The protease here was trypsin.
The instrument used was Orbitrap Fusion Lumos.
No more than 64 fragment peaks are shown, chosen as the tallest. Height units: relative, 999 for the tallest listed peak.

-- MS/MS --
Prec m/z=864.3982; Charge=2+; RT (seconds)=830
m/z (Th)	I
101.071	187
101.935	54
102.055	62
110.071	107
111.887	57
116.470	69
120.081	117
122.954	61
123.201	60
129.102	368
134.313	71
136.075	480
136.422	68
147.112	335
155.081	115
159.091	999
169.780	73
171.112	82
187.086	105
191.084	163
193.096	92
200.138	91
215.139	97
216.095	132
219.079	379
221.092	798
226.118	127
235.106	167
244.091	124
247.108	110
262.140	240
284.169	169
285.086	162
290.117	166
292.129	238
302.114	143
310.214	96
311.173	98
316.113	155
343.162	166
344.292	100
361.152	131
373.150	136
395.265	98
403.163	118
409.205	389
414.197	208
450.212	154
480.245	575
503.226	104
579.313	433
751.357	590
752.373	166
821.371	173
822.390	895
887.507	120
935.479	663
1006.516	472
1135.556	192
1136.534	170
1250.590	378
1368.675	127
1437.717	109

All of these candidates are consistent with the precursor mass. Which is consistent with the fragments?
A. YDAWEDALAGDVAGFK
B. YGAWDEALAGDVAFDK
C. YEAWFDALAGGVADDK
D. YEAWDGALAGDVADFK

YGAWDEALAGDVAFDK, choice B. In terms of matched b and y ions, the counts are 1 for A, 13 for B, 2 for C and 8 for D.

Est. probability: 99%
Identified fragments: imm E at 102.06, imm F at 120.08, y1-H2O at 129.10, imm Y at 136.08, y1 at 147.11, imm W at 159.09, internal VA at 171.11, a2 at 193.10, b2 at 221.09, internal AGD at 244.09, y2 at 262.14, b3 at 292.13, internal WD at 302.11, internal DEA at 316.11, internal AGDV at 343.16, internal AWD at 373.15, y3 at 409.21, y4 at 480.25, y5 at 579.31, y7 at 751.36, y8 at 822.39, y9 at 935.48, y10 at 1006.52, y11 at 1135.56, y12 at 1250.59